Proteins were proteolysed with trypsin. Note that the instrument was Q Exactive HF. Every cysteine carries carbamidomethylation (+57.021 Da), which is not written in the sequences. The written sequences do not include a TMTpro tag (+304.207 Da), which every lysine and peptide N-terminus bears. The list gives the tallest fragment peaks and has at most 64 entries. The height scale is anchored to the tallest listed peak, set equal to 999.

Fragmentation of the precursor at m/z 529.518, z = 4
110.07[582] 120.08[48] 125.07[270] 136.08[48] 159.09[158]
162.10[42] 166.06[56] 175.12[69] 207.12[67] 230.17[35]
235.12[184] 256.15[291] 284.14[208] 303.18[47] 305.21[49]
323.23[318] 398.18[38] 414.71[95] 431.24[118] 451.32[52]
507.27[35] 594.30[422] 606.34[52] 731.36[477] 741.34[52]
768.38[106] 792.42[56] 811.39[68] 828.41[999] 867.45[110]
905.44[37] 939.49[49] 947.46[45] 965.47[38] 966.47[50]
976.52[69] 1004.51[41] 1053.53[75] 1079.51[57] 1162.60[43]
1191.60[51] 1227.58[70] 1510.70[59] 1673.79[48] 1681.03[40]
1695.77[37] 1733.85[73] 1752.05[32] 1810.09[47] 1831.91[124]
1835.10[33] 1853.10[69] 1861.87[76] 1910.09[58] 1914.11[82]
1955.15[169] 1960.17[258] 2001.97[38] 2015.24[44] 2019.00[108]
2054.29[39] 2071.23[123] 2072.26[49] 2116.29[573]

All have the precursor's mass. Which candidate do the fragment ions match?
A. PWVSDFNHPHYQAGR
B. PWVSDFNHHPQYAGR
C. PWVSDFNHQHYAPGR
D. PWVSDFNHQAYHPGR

Choice A (PWVSDFNHPHYQAGR). Matched b and y ion counts: 9 for A, 7 for B, 5 for C and 5 for D.

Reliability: 99%
Peak assignments:
828.41  y7
110.07  immonium H
731.36  y6
594.30  y5
235.12  int(HP)
159.09  immonium W
431.24  y4
414.71  y7^2
175.12  y1
811.39  y7-NH3
207.12  int(HP-CO)
1079.51  y9
305.21  whole tag
136.08  immonium Y
120.08  immonium F
303.18  y3
965.47  y8
1695.77  y14-H2O